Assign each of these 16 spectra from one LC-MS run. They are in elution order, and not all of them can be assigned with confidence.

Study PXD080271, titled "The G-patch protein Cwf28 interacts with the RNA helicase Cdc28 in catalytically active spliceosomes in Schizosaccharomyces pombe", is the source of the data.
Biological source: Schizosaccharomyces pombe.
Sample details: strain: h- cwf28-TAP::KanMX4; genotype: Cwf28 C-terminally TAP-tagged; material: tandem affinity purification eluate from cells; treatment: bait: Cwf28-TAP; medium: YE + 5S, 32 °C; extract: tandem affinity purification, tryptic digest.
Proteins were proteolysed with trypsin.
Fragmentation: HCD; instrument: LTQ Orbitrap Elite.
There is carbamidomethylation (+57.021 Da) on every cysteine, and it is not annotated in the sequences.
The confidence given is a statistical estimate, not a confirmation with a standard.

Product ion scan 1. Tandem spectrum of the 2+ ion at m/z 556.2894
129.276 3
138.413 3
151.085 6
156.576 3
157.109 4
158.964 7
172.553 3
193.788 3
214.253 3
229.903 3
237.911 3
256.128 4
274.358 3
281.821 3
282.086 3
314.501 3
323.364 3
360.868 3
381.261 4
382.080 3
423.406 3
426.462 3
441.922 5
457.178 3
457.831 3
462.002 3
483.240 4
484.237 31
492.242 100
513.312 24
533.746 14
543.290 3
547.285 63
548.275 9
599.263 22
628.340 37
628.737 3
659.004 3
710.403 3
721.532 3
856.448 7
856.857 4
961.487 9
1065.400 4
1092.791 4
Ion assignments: none
Hits: no confident match

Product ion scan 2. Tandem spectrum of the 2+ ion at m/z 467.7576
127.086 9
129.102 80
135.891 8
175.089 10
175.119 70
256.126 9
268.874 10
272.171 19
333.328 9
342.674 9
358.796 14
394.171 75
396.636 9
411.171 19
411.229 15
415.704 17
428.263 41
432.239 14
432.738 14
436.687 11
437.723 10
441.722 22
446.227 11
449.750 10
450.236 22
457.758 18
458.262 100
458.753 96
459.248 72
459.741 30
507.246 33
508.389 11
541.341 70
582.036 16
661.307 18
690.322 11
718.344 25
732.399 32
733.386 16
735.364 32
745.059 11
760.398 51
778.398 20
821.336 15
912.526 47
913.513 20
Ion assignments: 175.119: y1+ | 428.263: y4+ | 541.341: y5+ | 735.364: y7+ | 432.239: y8++ | 394.171: b4+ | 507.246: b5+ | 760.398: b8+ | 411.229: y4-NH3+ | 718.344: y7-NH3+ | 732.399: a8+ | 458.753: parent-H2O++ | 459.248: parent-NH3++ | 432.738: y8++ M+1
Hits:
1) AKGDIPGVR, carrying a sodium ion in place of a proton (+21.982 Da) at an undetermined site (confidence 90%)

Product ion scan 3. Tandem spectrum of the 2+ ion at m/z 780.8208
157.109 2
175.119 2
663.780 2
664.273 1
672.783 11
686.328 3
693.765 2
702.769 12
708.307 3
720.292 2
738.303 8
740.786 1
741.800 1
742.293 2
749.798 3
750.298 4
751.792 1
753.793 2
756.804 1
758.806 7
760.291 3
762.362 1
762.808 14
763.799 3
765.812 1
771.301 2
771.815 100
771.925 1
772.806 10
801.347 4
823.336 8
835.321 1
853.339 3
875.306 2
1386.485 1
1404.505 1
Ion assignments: 175.119: y1+ | 686.328: y5+ | 823.336: y6+ | 672.783: y10++ | 738.303: b6+ | 875.306: b7+ | 693.765: b11++ | 157.109: y1-H2O+ | 663.780: y10-H2O++ | 664.273: y10-NH3++ | 720.292: b6-H2O+ | 771.815: parent-H2O++
Hits:
1) TDRYSDDYYQGR, carrying a sodium ion in place of a proton (+21.982 Da) at an undetermined site (confidence 40%)

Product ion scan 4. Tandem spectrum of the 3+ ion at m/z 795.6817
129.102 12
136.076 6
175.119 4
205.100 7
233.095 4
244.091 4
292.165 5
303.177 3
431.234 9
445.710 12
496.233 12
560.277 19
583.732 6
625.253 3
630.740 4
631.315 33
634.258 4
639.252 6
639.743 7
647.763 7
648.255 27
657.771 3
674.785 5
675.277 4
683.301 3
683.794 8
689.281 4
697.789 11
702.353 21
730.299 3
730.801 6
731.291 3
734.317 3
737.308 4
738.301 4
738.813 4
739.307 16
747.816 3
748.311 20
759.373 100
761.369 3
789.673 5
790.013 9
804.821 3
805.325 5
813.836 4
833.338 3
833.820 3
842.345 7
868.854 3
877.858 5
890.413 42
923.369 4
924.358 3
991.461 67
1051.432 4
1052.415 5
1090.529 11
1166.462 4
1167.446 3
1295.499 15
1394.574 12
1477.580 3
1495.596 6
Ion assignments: 175.119: y1+ | 303.177: y2+ | 431.234: y3+ | 560.277: y4+ | 631.315: y5+ | 702.353: y6+ | 759.373: y7+ | 890.413: y8+ | 445.710: y8++ | 991.461: y9+ | 496.233: y9++ | 1090.529: y10+ | 292.165: b2+ | 737.308: b6+ | 923.369: b8+ | 1052.415: b9+ | 1166.462: b10+ | 583.732: b10++ | 1295.499: b11+ | 648.255: b11++ | 1394.574: b12+ | 697.789: b12++ | 748.311: b13++ | 813.836: b14++ | 842.345: b15++ | 877.858: b16++ | 639.252: b11-H2O++ | 639.743: b11-NH3++ | 689.281: b12-NH3++ | 739.307: b13-H2O++ | 804.821: b14-H2O++ | 805.325: b14-NH3++ | 833.338: b15-H2O++ | 868.854: b16-H2O++ | 789.673: parent-H2O+++ | 205.100: int. TM-CO | 233.095: int. TM | 244.091: int. NE | 136.076: Y immonium | 790.013: parent-H2O+++ M+1
Hits:
1) YKDSNEGEQ[Deamidated]NEVTMGAAEQQR (confidence 60%)
2) YKDSN[Deamidated]EGEQNEVTMGAAEQQR (confidence 20%)
3) YKDSNEGEQN[Deamidated]EVTMGAAEQQR (confidence 15%)

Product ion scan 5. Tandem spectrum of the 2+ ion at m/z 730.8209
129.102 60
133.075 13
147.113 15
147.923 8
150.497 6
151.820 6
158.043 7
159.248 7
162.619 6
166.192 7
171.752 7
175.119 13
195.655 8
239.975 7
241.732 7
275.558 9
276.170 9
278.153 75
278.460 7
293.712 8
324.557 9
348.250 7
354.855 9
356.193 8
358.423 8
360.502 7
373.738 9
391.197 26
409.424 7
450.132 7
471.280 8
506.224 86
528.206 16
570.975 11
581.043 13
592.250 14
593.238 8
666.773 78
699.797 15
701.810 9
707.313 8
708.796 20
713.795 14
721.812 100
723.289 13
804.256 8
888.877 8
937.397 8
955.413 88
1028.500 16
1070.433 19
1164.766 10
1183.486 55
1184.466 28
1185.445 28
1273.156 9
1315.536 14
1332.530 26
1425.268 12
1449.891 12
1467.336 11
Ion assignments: 147.113: y1+ | 278.153: y2+ | 955.413: y8+ | 1070.433: y9+ | 593.238: y10++ | 1332.530: y11+ | 666.773: y11++ | 276.170: b2+ | 391.197: b3+ | 506.224: b4+ | 1183.486: b10+ | 592.250: b10++ | 129.102: y1-H2O+ | 937.397: y8-H2O+ | 721.812: parent-H2O++
Hits:
1) KFDDPEVQSDMK, carrying a sodium ion in place of a proton (+21.982 Da) at an undetermined site (confidence 90%)

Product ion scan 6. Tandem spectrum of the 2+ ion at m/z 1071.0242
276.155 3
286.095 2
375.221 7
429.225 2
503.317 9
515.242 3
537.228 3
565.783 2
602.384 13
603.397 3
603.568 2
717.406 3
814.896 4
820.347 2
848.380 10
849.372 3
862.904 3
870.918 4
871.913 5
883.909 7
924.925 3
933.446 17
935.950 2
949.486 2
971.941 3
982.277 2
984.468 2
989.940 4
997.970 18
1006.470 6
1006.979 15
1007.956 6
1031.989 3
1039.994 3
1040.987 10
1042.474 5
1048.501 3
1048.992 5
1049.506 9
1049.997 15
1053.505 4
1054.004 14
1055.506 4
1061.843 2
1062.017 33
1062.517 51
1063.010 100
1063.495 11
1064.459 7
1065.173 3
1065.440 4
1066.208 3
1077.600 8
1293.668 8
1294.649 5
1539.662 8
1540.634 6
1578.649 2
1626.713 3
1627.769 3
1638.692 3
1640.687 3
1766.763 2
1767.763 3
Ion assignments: 276.155: y2+ | 375.221: y3+ | 503.317: y4+ | 602.384: y5+ | 717.406: y6+ | 949.486: y8+ | 1077.600: y9+ | 1293.668: y11+ | 537.228: b5+ | 848.380: b8+ | 1064.459: b10+ | 1539.662: b14+ | 883.909: b16++ | 933.446: b17++ | 997.970: b18++ | 924.925: b17-NH3++ | 1062.017: parent-H2O++ | 1062.517: parent-NH3++ | 1063.010: parent-NH3++ M+1
Hits:
1) LSAENPVDTDKMTDVKVEK, carrying a sodium ion in place of a proton (+21.982 Da) at an undetermined site (confidence 90%)

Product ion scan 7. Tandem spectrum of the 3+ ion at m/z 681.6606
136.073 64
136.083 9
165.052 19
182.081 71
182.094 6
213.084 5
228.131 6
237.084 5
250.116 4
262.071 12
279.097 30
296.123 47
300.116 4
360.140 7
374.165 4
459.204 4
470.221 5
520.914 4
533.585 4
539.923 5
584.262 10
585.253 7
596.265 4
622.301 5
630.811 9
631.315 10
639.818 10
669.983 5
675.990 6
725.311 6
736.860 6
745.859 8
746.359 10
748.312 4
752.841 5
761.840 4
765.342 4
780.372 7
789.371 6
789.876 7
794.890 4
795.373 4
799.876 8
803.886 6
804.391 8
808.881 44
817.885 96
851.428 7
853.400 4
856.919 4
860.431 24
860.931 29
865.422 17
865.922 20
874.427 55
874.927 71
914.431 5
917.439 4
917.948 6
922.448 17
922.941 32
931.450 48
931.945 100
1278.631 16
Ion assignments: 182.081: y1+ | 296.123: y2+ | 765.342: y7+ | 360.140: b3+ | 459.204: b4+ | 596.265: b5+ | 725.311: b6+ | 853.400: b7+ | 1278.631: b11+ | 639.818: b11++ | 745.859: b13++ | 789.371: b14++ | 817.885: b15++ | 874.427: b16++ | 931.450: b17++ | 279.097: y2-NH3+ | 748.312: y7-NH3+ | 213.084: b2-H2O+ | 630.811: b11-H2O++ | 736.860: b13-H2O++ | 780.372: b14-H2O++ | 808.881: b15-H2O++ | 865.422: b16-H2O++ | 865.922: b16-NH3++ | 922.448: b17-H2O++ | 922.941: b17-NH3++ | 675.990: parent-NH3+++ | 300.116: int. PDS | 470.221: int. PDSGL | 136.073: Y immonium | 631.315: b11-H2O++ M+1 | 746.359: b13++ M+1 | 789.876: b14++ M+1 | 874.927: b16++ M+1 | 931.945: b17++ M+1
Hits:
1) ETEVHEKPSQLPDSGLNY (confidence 99%)

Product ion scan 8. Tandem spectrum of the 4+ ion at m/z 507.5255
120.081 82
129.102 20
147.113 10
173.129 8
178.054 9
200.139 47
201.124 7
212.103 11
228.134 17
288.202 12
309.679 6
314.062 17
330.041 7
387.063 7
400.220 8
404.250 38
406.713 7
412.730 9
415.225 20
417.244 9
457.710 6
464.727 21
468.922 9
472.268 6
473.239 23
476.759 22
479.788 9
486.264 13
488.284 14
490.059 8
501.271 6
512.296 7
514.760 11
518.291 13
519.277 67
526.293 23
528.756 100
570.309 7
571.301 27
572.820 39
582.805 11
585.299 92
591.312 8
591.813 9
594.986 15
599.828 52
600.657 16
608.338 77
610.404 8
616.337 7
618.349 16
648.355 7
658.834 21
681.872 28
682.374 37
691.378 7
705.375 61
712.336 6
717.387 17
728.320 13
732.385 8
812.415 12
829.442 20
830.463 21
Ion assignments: 147.113: y1+ | 404.250: y4+ | 519.277: y5+ | 618.349: y6+ | 309.679: y6++ | 732.385: y7+ | 829.442: y8+ | 415.225: y8++ | 600.657: y16+++ | 228.134: b2+ | 476.759: b8++ | 526.293: b9++ | 599.828: b10++ | 400.220: b10+++ | 648.355: b11++ | 705.375: b12++ | 812.415: b14++ | 129.102: y1-H2O+ | 501.271: y5-H2O+ | 406.713: y8-NH3++ | 591.312: b10-NH3++ | 200.139: a2+ | 173.129: int. VT-CO | 201.124: int. VT | 212.103: int. PN | 120.081: F immonium | 591.813: b10-NH3++ M+1
Hits:
1) NLVTHLHHVFPNVN[Deamidated]GSIK (confidence 98%)

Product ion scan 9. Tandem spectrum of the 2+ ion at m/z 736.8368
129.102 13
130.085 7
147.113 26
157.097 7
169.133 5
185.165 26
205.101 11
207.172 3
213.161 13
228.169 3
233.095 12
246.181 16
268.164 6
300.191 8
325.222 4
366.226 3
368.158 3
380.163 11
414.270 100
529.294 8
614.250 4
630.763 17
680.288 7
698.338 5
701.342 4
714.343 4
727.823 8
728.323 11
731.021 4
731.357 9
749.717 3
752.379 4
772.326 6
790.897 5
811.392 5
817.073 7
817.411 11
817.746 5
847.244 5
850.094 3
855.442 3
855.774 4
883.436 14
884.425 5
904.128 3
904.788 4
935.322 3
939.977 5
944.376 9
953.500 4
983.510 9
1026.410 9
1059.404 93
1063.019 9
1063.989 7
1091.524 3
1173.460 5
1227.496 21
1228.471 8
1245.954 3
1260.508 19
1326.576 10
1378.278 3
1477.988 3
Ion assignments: 147.113: y1+ | 246.181: y2+ | 414.270: y4+ | 529.294: y5+ | 701.342: y7+ | 1026.410: y10+ | 1260.508: y12+ | 630.763: y12++ | 680.288: y13++ | 213.161: b2+ | 300.191: b3+ | 772.326: b7+ | 944.376: b9+ | 1059.404: b10+ | 1227.496: b12+ | 1326.576: b13+ | 129.102: y1-H2O+ | 130.085: y1-NH3+ | 228.169: y2-H2O+ | 185.165: a2+ | 727.823: parent-H2O++ | 728.323: parent-NH3++ | 268.164: int. PAV
Hits:
1) LVSFGMDGDDPAVK with a sodium ion in place of a proton (+21.982 Da); the site is not settled (confidence 90%)

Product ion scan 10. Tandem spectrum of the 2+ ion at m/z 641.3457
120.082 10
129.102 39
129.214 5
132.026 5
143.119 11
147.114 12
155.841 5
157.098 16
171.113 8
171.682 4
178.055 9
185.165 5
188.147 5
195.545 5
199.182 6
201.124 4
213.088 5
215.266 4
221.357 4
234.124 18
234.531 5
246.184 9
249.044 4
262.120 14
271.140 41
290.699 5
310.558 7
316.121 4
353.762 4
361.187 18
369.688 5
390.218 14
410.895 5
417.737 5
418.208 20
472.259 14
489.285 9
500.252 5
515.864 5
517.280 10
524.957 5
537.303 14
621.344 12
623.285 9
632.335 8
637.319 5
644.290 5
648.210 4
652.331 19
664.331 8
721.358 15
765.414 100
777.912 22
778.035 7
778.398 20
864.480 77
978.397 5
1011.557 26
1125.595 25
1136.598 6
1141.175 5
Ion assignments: 147.114: y1+ | 246.184: y2+ | 537.303: y5+ | 652.331: y6+ | 765.414: y7+ | 864.480: y8+ | 1011.557: y9+ | 1125.595: y10+ | 157.098: b2+ | 271.140: b3+ | 418.208: b4+ | 517.280: b5+ | 500.252: b5-NH3+ | 129.102: a2+ | 489.285: a5+ | 632.335: parent-H2O++ | 234.124: int. NF-CO | 262.120: int. NF | 361.187: int. VNF | 120.082: F immonium
Hits:
1) GVNFVIDSGFVK (confidence 99%)

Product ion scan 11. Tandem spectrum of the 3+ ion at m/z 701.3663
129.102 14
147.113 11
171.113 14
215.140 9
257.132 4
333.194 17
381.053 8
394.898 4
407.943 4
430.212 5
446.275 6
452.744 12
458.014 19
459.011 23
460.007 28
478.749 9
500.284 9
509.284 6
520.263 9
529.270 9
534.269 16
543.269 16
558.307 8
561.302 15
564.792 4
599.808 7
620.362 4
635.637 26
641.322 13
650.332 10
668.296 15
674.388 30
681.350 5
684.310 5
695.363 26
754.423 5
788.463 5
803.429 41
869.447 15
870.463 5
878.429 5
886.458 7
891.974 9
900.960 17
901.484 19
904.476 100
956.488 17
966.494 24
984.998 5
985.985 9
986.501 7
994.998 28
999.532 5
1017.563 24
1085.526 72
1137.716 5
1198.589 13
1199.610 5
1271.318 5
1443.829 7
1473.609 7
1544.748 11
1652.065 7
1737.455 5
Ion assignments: 147.113: y1+ | 333.194: y2+ | 446.275: y3+ | 561.302: y4+ | 674.388: y5+ | 803.429: y6+ | 904.476: y7+ | 452.744: y7++ | 1017.563: y8+ | 509.284: y8++ | 900.960: y16++ | 966.494: y17++ | 994.998: y18++ | 171.113: b2+ | 430.212: b5+ | 558.307: b6+ | 754.423: b8+ | 869.447: b9+ | 956.488: b10+ | 478.749: b10++ | 1085.526: b11+ | 543.269: b11++ | 599.808: b12++ | 650.332: b13++ | 129.102: y1-H2O+ | 886.458: y7-H2O+ | 500.284: y8-H2O++ | 564.792: y9-H2O++ | 891.974: y16-H2O++ | 985.985: y18-H2O++ | 986.501: y18-NH3++ | 534.269: b11-H2O++ | 641.322: b13-H2O++ | 695.363: parent-H2O+++ | 215.140: int. LT
Hits:
1) LGMGAKPVDSELTELDIWK (confidence 99%)

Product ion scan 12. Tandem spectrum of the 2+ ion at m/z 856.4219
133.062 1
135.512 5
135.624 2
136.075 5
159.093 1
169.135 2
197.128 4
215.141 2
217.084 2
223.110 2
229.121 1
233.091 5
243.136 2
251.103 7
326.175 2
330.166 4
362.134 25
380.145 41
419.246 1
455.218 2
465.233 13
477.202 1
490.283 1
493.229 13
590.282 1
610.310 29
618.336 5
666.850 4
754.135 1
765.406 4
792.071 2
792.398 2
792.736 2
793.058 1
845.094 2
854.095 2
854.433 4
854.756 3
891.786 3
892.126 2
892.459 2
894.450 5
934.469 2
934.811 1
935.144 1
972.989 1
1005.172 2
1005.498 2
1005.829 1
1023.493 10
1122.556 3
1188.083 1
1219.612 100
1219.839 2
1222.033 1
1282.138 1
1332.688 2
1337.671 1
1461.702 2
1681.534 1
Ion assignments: 419.246: y3+ | 490.283: y4+ | 618.336: y6+ | 765.406: y7+ | 894.450: y8+ | 1023.493: y9+ | 1122.556: y10+ | 1219.612: y11+ | 610.310: y11++ | 1332.688: y12+ | 666.850: y12++ | 251.103: b2+ | 380.145: b3+ | 493.229: b4+ | 590.282: b5+ | 233.091: b2-H2O+ | 362.134: b3-H2O+ | 223.110: a2+ | 465.233: a4+ | 169.135: int. PV-CO | 197.128: int. PV | 215.141: int. EI-CO | 243.136: int. EI | 330.166: int. SEI | 136.075: Y immonium
Hits:
1) YSEIPVEEFGAAMLR (confidence 99%)

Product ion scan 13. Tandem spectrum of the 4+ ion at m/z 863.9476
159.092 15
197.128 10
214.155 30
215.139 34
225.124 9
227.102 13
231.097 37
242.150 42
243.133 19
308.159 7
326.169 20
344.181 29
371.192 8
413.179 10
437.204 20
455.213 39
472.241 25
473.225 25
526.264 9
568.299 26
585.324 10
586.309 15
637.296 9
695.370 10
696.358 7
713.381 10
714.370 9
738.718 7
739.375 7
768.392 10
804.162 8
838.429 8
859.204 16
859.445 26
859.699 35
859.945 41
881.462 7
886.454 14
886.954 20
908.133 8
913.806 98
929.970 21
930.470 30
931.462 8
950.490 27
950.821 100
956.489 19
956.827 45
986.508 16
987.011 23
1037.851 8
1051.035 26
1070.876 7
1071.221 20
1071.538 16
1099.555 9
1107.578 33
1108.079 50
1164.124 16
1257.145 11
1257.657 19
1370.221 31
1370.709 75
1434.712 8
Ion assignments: 1099.555: y9+ | 886.454: y14++ | 929.970: y15++ | 986.508: y16++ | 1051.035: y17++ | 1107.578: y18++ | 738.718: y18+++ | 1164.124: y19++ | 1257.145: y20++ | 838.429: y20+++ | 881.462: y21+++ | 1370.221: y22++ | 913.806: y22+++ | 956.489: y23+++ | 1070.876: y26+++ | 243.133: b2+ | 344.181: b3+ | 473.225: b4+ | 586.309: b5+ | 714.370: b6+ | 225.124: b2-H2O+ | 326.169: b3-H2O+ | 455.213: b4-H2O+ | 568.299: b5-H2O+ | 696.358: b6-H2O+ | 215.139: a2+ | 859.445: parent-H2O++++ | 859.699: parent-NH3++++ | 214.155: int. IQ-CO | 227.102: int. PE | 231.097: int. TE | 242.150: int. IQ | 371.192: int. EIQ | 413.179: int. PEW | 472.241: int. TEIQ | 526.264: int. PEWL | 768.392: int. PEWLLE | 159.092: W immonium | 859.945: parent-NH3++++ M+1 | 886.954: y14++ M+1 | 930.470: y15++ M+1 | 956.827: y23+++ M+1 | 987.011: y16++ M+1 | 1108.079: y18++ M+1 | 1257.657: y20++ M+1
Hits:
1) Q[Deamidated]ITEIQPEWLLEISPHYFKPENIEELQK (confidence 60%)
2) QITEIQPEWLLEISPHYFKPENIEELQ[Deamidated]K (confidence 15%)
3) QITEIQPEWLLEISPHYFKPEN[Deamidated]IEELQK (confidence 10%)

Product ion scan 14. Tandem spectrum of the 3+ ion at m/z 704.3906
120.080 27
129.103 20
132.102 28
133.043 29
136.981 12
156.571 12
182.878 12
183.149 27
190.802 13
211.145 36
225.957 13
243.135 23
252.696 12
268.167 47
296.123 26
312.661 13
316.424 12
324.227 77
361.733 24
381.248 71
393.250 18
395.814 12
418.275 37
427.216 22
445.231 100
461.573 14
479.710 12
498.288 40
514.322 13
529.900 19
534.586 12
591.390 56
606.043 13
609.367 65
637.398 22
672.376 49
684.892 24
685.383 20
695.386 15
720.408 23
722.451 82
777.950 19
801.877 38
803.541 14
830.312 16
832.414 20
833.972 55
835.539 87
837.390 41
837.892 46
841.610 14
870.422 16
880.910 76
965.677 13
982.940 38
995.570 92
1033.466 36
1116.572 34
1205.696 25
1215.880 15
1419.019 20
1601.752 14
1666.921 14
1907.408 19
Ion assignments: 132.102: y1+ | 445.231: y4+ | 1116.572: y10+ | 609.367: b5+ | 722.451: b6+ | 361.733: b6++ | 835.539: b7+ | 418.275: b7++ | 995.570: b8+ | 498.288: b8++ | 1205.696: b10+ | 684.892: b11++ | 720.408: b12++ | 1666.921: b14+ | 833.972: b14++ | 243.135: y2-H2O+ | 427.216: y4-H2O+ | 672.376: int. PIYANL | 133.043: C(cam) immonium
Hits:
1) RIPEIILCPIYANLPSEL (confidence 99%)

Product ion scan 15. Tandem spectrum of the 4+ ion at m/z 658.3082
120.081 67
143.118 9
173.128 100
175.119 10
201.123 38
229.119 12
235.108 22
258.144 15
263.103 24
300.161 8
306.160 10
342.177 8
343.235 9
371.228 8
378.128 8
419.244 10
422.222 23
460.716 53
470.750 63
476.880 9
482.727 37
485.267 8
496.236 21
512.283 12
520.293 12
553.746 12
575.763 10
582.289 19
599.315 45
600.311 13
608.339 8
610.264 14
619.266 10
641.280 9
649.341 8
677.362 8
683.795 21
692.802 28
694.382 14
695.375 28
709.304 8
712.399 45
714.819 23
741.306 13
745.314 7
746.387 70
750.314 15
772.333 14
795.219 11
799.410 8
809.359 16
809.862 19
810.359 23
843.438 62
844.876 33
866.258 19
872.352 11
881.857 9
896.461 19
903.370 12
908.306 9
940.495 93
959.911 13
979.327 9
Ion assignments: 175.119: y1+ | 306.160: y2+ | 419.244: y3+ | 520.293: y4+ | 649.341: y5+ | 746.387: y6+ | 843.438: y7+ | 422.222: y7++ | 470.750: y8++ | 575.763: y10++ | 641.280: y11++ | 714.819: y12++ | 772.333: y13++ | 903.370: y15++ | 959.911: y16++ | 201.123: b2+ | 258.144: b3+ | 371.228: b4+ | 485.267: b5+ | 599.315: b6+ | 712.399: b7+ | 940.495: b9+ | 582.289: b6-NH3+ | 694.382: b7-H2O+ | 695.375: b7-NH3+ | 173.128: a2+ | 343.235: a4+ | 229.119: int. LD | 235.108: int. DF-CO | 263.103: int. DF | 342.177: int. INN | 378.128: int. DFD | 120.081: F immonium
Hits:
1) SLGINNLLDFDFMDAPPPETLMR with an aluminium ion in place of three protons (+23.958 Da) (unlocalised) (confidence 90%)

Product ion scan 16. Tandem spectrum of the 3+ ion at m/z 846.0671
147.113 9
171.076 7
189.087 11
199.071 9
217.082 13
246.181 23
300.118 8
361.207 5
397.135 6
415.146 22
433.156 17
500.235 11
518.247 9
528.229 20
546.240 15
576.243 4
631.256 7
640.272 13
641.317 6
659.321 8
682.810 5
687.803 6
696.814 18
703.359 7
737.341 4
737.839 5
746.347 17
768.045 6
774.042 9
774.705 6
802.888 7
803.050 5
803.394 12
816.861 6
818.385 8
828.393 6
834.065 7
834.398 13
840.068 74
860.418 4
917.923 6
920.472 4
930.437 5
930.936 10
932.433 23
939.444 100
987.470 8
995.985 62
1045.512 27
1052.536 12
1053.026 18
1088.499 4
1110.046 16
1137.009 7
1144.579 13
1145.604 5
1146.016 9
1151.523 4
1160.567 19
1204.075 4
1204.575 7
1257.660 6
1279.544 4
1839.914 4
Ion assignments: 147.113: y1+ | 246.181: y2+ | 361.207: y3+ | 703.359: y6+ | 818.385: y7+ | 932.433: y8+ | 1045.512: y9+ | 1144.579: y10+ | 1257.660: y11+ | 939.444: y16++ | 995.985: y17++ | 1052.536: y18++ | 1110.046: y19++ | 1160.567: y20++ | 774.042: y20+++ | 1204.075: y21++ | 217.082: b2+ | 433.156: b4+ | 546.240: b5+ | 659.321: b6+ | 1279.544: b11+ | 930.437: y16-H2O++ | 930.936: y16-NH3++ | 987.470: y17-NH3++ | 199.071: b2-H2O+ | 300.118: b3-H2O+ | 415.146: b4-H2O+ | 528.229: b5-H2O+ | 641.317: b6-H2O+ | 189.087: a2+ | 518.247: a5+ | 840.068: parent-H2O+++ | 1204.575: y21++ M+1
Hits:
1) ESTDILPEEVQLVLNDLNDDVK, carrying a calcium ion in place of two protons (+37.947 Da) at an undetermined site (confidence 90%)